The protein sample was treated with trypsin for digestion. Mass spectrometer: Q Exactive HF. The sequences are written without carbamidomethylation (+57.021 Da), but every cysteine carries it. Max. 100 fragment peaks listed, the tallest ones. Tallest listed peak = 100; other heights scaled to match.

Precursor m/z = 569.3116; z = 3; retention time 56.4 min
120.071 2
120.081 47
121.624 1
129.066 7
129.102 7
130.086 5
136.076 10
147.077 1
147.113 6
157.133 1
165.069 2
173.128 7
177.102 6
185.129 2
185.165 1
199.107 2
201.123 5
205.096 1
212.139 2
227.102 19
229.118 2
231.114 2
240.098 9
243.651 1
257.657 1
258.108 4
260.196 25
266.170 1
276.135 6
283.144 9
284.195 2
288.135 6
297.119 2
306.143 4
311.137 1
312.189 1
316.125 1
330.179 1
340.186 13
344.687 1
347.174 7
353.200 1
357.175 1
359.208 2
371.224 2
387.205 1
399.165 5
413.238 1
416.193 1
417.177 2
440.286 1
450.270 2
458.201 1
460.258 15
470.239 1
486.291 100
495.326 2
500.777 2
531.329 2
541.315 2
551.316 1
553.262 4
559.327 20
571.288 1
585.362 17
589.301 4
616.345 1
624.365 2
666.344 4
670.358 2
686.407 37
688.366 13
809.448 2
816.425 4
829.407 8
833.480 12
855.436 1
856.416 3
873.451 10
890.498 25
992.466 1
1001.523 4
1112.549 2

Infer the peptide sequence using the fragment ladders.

The precursor's neutral mass is 1704.913 Da, given m/z 569.3116 and charge 3+.

y series from the C-terminal end, starting value H2O + H+ (19.018):
y1 147.113: +128.095 = K
y2 260.196: +113.083 = L/I
y4 486.291: +226.095 = perhaps E + P (order unknown)
y5 585.362: +99.071 = V
y6 686.407: +101.045 = T
y7 833.480: +147.073 = F
y8 890.498: +57.018 = G
MH+ - last y ion: 815.42 = an open gap

b series, N-terminal end first, starting from the mass of a proton (1.007):
b2 276.135: +275.128 = perhaps F + Q, or K + M(+15.99) (order unknown)
b3 347.174: +71.039 = A
b4 460.258: +113.084 = L/I
b5 559.327: +99.069 = V
b6 688.366: +129.039 = E
b7 816.425: +128.059 = Q
b8 873.451: +57.026 = G

The steps fix <gap 275.128>ALVEQGFTV<gap 226.095>LK, where a mass stands for residues that they leave open. Each L may be isoleucine.

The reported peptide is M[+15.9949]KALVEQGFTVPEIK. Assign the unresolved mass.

275.128 = M[+15.9949]K (calculated 275.130)
226.095 = PE (calculated 226.095)
Its calculated mass is 1704.912 Da, and the precursor gives 1704.913.

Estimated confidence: 99%
Assigned peaks: 120.081 immonium F, 129.102 y1-H2O, 130.086 y1-NH3, 147.113 y1, 157.133 int(AL-CO), 173.128 int(TV-CO), 177.102 int(GF-CO), 185.129 int(AL), 199.107 int(PE-CO), 201.123 int(TV), 205.096 int(GF), 212.139 b2-CH4SO, 227.102 int(PE), 229.118 int(VE), 240.098 int(EQ-H2O), 243.651 y4^2+, 258.108 int(EQ), 260.196 y2, 276.135 b2, 284.195 int(ALV), 288.135 int(GFT-H2O), 306.143 int(GFT), 340.186 int(PEI), 344.687 b6^2+, 347.174 b3, 357.175 int(VEQ), 371.224 y3-H2O, 413.238 int(ALVE), 460.258 b4, 486.291 y4, 495.326 b5-CH4SO, 500.777 y9-H2O^2+, 531.329 a5, 541.315 b5-H2O, 559.327 b5, 585.362 y5, 670.358 b6-H2O, 686.407 y6, 688.366 b6, 809.448 b8-CH4SO, 816.425 b7, 833.480 y7, 855.436 b8-H2O, 856.416 b8-NH3, 873.451 b8, 890.498 y8, 1001.523 y9-NH3